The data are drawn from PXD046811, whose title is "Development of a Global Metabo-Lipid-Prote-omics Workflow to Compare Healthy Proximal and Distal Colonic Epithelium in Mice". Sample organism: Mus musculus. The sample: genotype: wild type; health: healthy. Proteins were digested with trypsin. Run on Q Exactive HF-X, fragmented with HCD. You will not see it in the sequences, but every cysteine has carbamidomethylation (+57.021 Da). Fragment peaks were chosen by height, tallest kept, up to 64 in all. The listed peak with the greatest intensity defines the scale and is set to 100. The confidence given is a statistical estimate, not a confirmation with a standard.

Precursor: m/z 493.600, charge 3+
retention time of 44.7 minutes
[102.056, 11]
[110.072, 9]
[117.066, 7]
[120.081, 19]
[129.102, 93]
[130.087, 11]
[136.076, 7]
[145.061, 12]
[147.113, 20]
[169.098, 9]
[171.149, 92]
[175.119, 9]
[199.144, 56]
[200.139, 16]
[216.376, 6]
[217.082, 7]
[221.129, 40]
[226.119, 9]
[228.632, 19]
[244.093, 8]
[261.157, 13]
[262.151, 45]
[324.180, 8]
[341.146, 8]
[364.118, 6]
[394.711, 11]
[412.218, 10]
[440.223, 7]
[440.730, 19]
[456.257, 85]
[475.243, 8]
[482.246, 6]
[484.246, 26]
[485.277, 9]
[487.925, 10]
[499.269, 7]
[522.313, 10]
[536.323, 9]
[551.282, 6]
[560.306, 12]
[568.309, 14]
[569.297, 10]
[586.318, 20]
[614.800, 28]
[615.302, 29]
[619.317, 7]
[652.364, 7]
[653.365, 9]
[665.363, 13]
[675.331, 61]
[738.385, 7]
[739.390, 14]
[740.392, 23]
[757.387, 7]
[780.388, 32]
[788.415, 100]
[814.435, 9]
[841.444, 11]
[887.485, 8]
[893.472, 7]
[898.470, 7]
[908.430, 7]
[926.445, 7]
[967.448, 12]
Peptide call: KLNETLDENFKK (0.99)
Chemical formula: C65H107N17O22 | Intensity explained: 25% | Backbone bonds with an ion: 7 of 11 | From protein: BAR/IMD domain-containing adapter protein 2-like 1 (Baiap2l1, Q9DBJ3) | Position in protein: 84-95 | Taxon: Mus musculus | Neutral mass: 1477.778 Da | Order taken from the database: K1-L2, N3-E4, N9-K11
Explained peaks:
[102.056, 11] E immonium
[110.072, 9] ?
[117.066, 7] ?
[120.081, 19] F immonium
[129.102, 93] y1-H2O
[130.087, 11] y1-NH3
[136.076, 7] ?
[145.061, 12] ?
[147.113, 20] y1
[169.098, 9] ?
[171.149, 92] ?
[175.119, 9] ?
[199.144, 56] ?
[200.139, 16] ?
[216.376, 6] ?
[217.082, 7] ?
[221.129, 40] ?
[226.119, 9] ?
[228.632, 19] ?
[244.093, 8] ?
[261.157, 13] ?
[262.151, 45] ?
[324.180, 8] y5-H2O++
[341.146, 8] ?
[364.118, 6] ?
[394.711, 11] ?
[412.218, 10] ?
[440.223, 7] ?
[440.730, 19] ?
[456.257, 85] ?
[475.243, 8] ?
[482.246, 6] ?
[484.246, 26] ?
[485.277, 9] b4
[487.925, 10] prec-NH3+++
[499.269, 7] ?
[522.313, 10] ?
[536.323, 9] y4
[551.282, 6] ?
[560.306, 12] ?
[568.309, 14] b5-H2O
[569.297, 10] b5-NH3
[586.318, 20] b5
[614.800, 28] ?
[615.302, 29] ?
[619.317, 7] y10++
[652.364, 7] ?
[653.365, 9] ?
[665.363, 13] y5
[675.331, 61] ?
[738.385, 7] ?
[739.390, 14] ?
[740.392, 23] ?
[757.387, 7] ?
[780.388, 32] y6
[788.415, 100] ?
[814.435, 9] b7
[841.444, 11] ?
[887.485, 8] ?
[893.472, 7] y7
[898.470, 7] ?
[908.430, 7] ?
[926.445, 7] b8-NH3
[967.448, 12] ?